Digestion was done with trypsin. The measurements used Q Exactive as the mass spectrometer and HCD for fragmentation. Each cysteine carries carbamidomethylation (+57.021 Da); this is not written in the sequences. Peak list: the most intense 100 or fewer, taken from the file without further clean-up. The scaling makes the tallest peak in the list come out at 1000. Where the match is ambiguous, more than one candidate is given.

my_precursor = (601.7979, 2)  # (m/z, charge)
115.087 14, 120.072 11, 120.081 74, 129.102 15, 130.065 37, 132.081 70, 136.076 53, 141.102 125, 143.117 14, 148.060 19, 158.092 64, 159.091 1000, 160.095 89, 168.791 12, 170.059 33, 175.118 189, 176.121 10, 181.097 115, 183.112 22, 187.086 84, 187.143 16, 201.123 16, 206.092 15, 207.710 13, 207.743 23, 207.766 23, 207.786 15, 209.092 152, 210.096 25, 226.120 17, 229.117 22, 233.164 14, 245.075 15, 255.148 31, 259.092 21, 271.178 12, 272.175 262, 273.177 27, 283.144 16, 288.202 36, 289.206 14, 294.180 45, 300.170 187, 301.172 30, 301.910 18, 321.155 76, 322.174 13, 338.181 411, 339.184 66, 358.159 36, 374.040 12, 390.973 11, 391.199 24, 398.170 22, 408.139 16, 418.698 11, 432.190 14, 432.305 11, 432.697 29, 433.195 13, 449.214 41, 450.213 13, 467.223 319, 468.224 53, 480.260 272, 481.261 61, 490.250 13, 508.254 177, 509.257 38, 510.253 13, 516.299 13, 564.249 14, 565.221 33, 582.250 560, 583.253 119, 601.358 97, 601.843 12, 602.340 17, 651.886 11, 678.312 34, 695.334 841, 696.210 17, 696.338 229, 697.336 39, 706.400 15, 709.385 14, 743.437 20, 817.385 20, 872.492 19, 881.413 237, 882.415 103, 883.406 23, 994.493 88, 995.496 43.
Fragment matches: 175.118 y1, 338.181 y2, 467.223 y3, 582.250 y4, 695.334 y5, 881.413 y6, 994.493 y7, 209.092 b2, 322.174 b3, 508.254 b4, 158.092 y1-NH3, 321.155 y2-NH3, 449.214 y3-H2O, 565.221 y4-NH3, 678.312 y5-NH3, 432.697 y6-NH3²⁺, 181.097 a2, 294.180 a3, 480.260 a4, 201.123 int. LD-CO, 229.117 int. LD, 245.075 int. DE, 272.175 int. LW-CO, 300.170 int. LW, 358.159 int. LDE, 408.139 int. DEY, 136.076 imm(Y), 159.091 imm(W), 160.095 imm(W) 13C, 176.121 y1 13C, 210.096 b2 13C, 273.177 int. LW-CO 13C, 301.172 int. LW 13C, 339.184 y2 13C, 433.195 y6-NH3²⁺ 13C, 450.213 y3-H2O 13C, 468.224 y3 13C, 481.261 a4 13C, 509.257 b4 13C, 583.253 y4 13C, 696.338 y5 13C, 697.336 y5 13C2, 882.415 y6 13C, 995.496 y7 13C
Matches:
- [Gln->pyro-Glu]-QPLWLDEYR (prob. 99%)
PTMs: cyclisation to pyroglutamate on the N-terminus
Chemical formula: C57H79N13O16
Calculated monoisotopic mass: 1201.5768 Da
Error: +3.7 ppm
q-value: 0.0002
Precursor neutral mass: 1201.581 Da
Order not fixed by the main ion series: Q1-P2